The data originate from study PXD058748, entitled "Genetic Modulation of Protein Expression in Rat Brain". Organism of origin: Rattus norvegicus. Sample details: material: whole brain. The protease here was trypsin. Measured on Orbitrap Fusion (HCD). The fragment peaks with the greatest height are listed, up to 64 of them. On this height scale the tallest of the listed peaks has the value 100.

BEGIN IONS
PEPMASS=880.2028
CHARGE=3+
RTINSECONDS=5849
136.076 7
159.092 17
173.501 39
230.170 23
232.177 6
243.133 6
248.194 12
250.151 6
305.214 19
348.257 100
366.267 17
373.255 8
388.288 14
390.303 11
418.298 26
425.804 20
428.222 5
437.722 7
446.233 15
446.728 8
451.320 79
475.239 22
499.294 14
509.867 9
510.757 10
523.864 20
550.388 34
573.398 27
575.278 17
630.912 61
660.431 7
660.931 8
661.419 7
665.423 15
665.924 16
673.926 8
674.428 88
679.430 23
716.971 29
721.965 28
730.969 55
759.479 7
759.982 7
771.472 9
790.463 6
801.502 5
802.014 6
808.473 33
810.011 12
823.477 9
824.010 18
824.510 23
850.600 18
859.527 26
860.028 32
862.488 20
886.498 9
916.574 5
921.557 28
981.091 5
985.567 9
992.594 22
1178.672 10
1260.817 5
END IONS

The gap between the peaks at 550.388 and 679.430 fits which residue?
Peak-to-peak difference 129.042; matches glutamate (E), residue mass 129.043.

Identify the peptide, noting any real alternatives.
1. (+304.21)-IK(+304.21)PVVDSLWALEEVK(+304.21)	0.99

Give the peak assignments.
* 674.428 = b7++
* 451.320 = y1
* 630.912 = b6++
* 730.969 = b8++
* 550.388 = y2
* 808.473 = y4
* 860.028 = b10++ isotope
* 721.965 = b8-H2O++
* 921.557 = y5
* 573.398 = b5++
* 418.298 = b1
* 859.527 = b10++
* 824.510 = b9++ isotope
* 679.430 = y3
* 992.594 = y6
* 425.804 = b2++
* 523.864 = b4++
* 305.214 = whole tag
* 824.010 = b9++
* 850.600 = b2
* 159.092 = immonium W
* 665.924 = b7-H2O++ isotope
* 665.423 = b7-H2O++
* 390.303 = a1
* 1178.672 = y7
* 886.498 = y13-NH3++
* 661.419 = y3-H2O
* 790.463 = y4-H2O
* 243.133 = internal LE
* 1260.817 = b6

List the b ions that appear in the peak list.
b1, b2, b4, b5, b6, b7, b8, b9 and b10.

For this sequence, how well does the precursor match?
The mass error is -2.3 ppm, as the calculated m/z is 880.2048.